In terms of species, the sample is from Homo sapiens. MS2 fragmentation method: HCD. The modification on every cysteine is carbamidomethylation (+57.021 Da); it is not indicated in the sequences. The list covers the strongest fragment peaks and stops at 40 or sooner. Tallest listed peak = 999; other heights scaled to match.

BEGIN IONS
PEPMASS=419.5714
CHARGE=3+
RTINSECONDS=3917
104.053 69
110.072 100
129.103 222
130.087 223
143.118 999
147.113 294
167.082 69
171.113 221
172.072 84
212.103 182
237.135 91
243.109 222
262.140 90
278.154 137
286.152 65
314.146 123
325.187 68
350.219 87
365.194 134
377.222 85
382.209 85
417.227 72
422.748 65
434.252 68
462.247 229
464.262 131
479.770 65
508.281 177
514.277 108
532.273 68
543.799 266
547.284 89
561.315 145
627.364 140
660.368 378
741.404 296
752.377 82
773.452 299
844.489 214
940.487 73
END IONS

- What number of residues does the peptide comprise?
  A total of 12 residues.

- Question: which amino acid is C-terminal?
  Lysine (K).

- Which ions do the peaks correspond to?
  147.11	y1 +K
262.14	y2 +D
547.28	y4 +RE
660.37	y5 +L
773.45	y6 +I
844.49	y7 +A
422.75	y7^2+
479.77	y8^2+ +N
508.28	y9^2+ +G
543.80	y10^2+ +A
171.11	b2 +GL
129.10	y1-18
130.09	y1-17
143.12	a2
172.07	int. GN
243.11	int. AGN
286.15	int. RE
314.15	int. AGNA

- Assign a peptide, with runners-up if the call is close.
  1) GLAGNAILREDK, 99%